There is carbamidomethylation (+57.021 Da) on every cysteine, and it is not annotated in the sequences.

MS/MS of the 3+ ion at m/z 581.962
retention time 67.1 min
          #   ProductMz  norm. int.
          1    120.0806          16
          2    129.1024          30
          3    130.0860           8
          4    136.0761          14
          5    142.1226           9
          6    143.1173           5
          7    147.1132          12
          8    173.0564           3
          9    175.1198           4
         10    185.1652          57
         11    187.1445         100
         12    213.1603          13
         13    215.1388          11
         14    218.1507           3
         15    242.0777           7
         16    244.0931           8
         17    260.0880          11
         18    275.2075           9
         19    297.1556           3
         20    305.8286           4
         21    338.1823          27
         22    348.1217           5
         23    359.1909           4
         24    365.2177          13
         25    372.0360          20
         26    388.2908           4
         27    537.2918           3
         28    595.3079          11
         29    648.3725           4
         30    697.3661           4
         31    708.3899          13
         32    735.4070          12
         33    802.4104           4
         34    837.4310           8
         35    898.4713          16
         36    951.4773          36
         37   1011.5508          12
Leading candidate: TIDGSMQLYSMELKK (99%)
Theoretical neutral mass: 1742.8583 Da | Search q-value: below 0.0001 | Protein: Clathrin heavy chain (BN1205_084360, B9PTE8) | Protein positions: 200-214 | Neutral mass: 1742.864 Da | Residues the ladder does not order: T1-I2, D3-Q7, M11-E12
Annotated peaks: 129.1024 [y1-H2O]; 130.0860 [y1-NH3]; 136.0761 [Y immonium]; 147.1132 [y1]; 187.1445 [a2]; 215.1388 [b2]; 242.0777 [int(DGS-H2O)]; 260.0880 [int(DGS)]; 275.2075 [y2]; 348.1217 [int(SME)]; 388.2908 [y3]; 648.3725 [y5]; 735.4070 [y6]; 898.4713 [y7]; 1011.5508 [y8]

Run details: The sample material stems from Toxoplasma gondii RH. Sample details: strain: RH; material: tachyzoites (purified from human foreskin fibroblasts); treatment: biotin 160 µM; time: 18 h; medium: D10 medium on human foreskin fibroblasts; extract: streptavidin pull-down of biotinylated proteins, on-bead trypsin digest. The protease here was trypsin. The mass spectrometer was Q Exactive.